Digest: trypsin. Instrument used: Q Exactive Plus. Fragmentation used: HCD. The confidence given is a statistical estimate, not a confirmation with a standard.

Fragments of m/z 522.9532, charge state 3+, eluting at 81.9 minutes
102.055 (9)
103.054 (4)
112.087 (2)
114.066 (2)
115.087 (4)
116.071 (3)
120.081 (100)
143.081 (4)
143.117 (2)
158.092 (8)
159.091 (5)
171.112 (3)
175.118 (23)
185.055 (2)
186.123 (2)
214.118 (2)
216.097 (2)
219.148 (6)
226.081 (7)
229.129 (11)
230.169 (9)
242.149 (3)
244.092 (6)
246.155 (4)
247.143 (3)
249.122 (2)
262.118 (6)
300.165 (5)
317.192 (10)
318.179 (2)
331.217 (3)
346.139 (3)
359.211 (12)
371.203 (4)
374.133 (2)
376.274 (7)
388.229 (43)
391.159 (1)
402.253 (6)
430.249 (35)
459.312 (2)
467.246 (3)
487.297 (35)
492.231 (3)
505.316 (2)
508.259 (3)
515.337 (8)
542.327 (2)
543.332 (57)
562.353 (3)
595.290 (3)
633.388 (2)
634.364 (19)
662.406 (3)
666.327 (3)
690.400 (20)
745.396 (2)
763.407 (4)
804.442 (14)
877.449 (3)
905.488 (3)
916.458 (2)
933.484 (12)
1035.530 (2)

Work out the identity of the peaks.
175.12  y1 +R
246.16  y2 +A
317.19  y3 +A
388.23  y4 +A
487.30  y5 +V
634.36  y6 +F
763.41  y7 +E
877.45  y8 +N
359.21  b1 +[+229.1629]-E
430.25  b2 +A
543.33  b3 +L
690.40  b4 +F
804.44  b5 +N
933.48  b6 +E
158.09  y1-NH3
229.13  y2-NH3
300.17  y3-NH3
371.20  y4-NH3
745.40  y7-H2O
916.46  b6-NH3
331.22  a1
402.25  a2
515.34  a3
662.41  a4
905.49  a6
115.09  internal AA-CO
143.08  internal AA
143.12  internal VA-CO
171.11  internal VA
214.12  internal AAA
216.10  internal NE-CO
219.15  internal FV-CO
226.08  internal NE-H2O
242.15  internal VAA
244.09  internal NE
247.14  internal FV
262.12  internal FN
318.18  internal FVA
391.16  internal FNE
102.06  immonium E
112.09  immonium R-NH3
120.08  immonium F
230.17  tag ion

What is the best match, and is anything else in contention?
[+229.1629]-EALFNEFVAAAR
Estimated confidence: 99%

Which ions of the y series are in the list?
y1, y2, y3, y4, y5, y6, y7 and y8.